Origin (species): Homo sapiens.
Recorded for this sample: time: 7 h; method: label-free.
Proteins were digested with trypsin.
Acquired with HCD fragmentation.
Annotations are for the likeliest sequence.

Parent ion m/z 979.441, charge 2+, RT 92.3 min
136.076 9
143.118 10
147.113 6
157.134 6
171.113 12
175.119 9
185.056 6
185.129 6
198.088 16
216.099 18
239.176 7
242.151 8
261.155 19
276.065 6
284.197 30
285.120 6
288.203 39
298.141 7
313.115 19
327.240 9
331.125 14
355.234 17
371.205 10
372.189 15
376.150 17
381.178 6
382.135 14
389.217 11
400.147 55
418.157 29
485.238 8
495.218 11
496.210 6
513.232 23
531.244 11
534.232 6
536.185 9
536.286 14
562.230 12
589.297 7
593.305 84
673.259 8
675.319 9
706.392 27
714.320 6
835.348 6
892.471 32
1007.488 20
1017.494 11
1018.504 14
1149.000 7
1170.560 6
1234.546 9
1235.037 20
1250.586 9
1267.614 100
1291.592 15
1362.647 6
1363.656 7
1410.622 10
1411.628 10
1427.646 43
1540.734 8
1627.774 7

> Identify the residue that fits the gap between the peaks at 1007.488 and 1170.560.
Taking the difference yields 163.072, in agreement with tyrosine (Y), residue mass 163.063.

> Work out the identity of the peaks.
147.113: y1+
261.155: y2+
389.217: y3+
536.286: y4+
593.305: y5+
706.392: y6+
892.471: y7+
1007.488: y8+
1170.560: y9+
1267.614: y10+
1427.646: y11+
714.320: y11++
1540.734: y12+
1627.774: y13+
331.125: b3+
418.157: b4+
531.244: b5+
371.205: y3-H2O+
372.189: y3-NH3+
1250.586: y10-NH3+
1410.622: y11-NH3+
185.056: b2-H2O+
313.115: b3-H2O+
400.147: b4-H2O+
513.232: b5-H2O+
673.259: b6-H2O+
198.088: internal-SQ-H2O
216.099: internal-SQ
376.150: internal-PYD
536.185: internal-C[Carbamidomethyl]PYD
562.230: internal-PYDW
675.319: internal-PYDWI
136.076: Imm-Y
1411.628: y11-NH3+ iso1

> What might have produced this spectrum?
DSQSLC[Carbamidomethyl]PYDWIGFQNK (99%)
Probably co-isolated: GLLALGDYMNVQC[Carbamidomethyl]HAC[Carbamidomethyl]IGGTNVGEDIR (3+, m/z 978.46): b2+ 171.113, y1+ 175.119, b3+ 284.197, y2+ 288.203, b4+ 355.234, y5+ 589.297, y10+ 1017.494